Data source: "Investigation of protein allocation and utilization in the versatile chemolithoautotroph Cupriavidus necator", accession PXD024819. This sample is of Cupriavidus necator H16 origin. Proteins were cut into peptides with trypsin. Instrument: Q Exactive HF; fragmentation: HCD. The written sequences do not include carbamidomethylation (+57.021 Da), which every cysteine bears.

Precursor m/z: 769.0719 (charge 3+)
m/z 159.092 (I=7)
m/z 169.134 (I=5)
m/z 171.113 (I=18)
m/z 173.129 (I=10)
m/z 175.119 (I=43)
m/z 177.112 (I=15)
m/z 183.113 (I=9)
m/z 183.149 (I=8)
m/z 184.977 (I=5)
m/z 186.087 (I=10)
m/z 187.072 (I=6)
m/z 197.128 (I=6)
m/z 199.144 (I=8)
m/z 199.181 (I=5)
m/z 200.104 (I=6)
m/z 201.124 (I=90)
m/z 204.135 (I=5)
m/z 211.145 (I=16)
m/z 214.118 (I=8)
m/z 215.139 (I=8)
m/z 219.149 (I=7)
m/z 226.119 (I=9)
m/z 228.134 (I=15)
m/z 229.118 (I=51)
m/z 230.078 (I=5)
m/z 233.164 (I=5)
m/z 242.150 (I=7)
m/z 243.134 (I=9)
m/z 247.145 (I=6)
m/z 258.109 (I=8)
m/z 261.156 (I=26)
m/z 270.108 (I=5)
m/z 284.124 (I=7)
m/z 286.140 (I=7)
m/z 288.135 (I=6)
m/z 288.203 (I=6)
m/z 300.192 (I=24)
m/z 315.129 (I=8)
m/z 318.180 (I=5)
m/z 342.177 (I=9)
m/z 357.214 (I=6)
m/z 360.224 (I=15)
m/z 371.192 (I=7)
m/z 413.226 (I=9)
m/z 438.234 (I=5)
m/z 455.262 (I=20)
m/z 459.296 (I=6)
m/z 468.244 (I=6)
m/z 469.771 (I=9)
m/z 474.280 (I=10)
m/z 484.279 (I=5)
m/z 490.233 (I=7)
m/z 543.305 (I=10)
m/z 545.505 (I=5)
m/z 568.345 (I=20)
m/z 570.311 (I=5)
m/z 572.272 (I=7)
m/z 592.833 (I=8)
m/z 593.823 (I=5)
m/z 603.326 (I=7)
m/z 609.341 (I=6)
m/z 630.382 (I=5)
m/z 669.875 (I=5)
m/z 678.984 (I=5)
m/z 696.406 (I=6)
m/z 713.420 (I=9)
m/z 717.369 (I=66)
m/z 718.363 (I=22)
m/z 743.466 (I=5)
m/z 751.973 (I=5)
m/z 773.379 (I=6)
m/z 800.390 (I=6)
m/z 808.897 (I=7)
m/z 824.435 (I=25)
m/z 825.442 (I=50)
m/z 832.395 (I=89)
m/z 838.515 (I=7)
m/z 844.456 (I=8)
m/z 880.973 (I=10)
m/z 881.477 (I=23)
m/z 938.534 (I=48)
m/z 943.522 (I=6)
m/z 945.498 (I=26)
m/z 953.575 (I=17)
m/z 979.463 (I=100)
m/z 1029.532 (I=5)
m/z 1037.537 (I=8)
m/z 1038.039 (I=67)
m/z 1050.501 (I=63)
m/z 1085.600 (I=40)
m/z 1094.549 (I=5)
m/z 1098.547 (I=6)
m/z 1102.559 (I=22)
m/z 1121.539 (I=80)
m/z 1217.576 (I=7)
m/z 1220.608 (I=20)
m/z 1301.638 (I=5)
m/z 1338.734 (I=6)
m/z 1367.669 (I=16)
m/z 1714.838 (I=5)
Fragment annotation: 175.119: y1 +R, 288.203: y2 +L, 474.280: y3 +W, 603.326: y4 +E, 717.369: y5 +N, 832.395: y6 +D, 979.463: y7 +F, 490.233: y7(2+), 1050.501: y8 +A, 1121.539: y9 +A, 1220.608: y10 +V, 1367.669: y11 +F, 214.118: b3 +AAA, 342.177: b4 +Q, 455.262: b5 +L, 568.345: b6 +I, 696.406: b7 +Q, 825.442: b8 +E, 938.534: b9 +L, 1085.600: b10 +F, 1037.537: y17-H2O(2+), 1038.039: y17-NH3(2+), 438.234: b5-NH3, 171.113: internal VA, 200.104: internal AQ, 215.139: internal EL-CO, 219.149: internal FV-CO, 230.078: internal DN, 242.150: internal QL, 243.134: internal EL, 247.145: internal FV, 258.109: internal QE, 318.180: internal FVA, 371.192: internal IQE, 484.279: internal LIQE, 159.092: W immonium
Possible sequences:
- AAAQLIQELFVAAFDNEWLR (confidence 99%)
Mods: none
Calculated mass: 2304.1903 Da
Precursor error: +1.6 ppm
Cleavages seen: 17 of 19
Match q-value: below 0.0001
Protein match: Carbamoyl dehydratase HypE (hypE, P31905)
Taxon: Cupriavidus necator
Measured neutral mass: 2304.194 Da
Order not fixed by the main ion series: none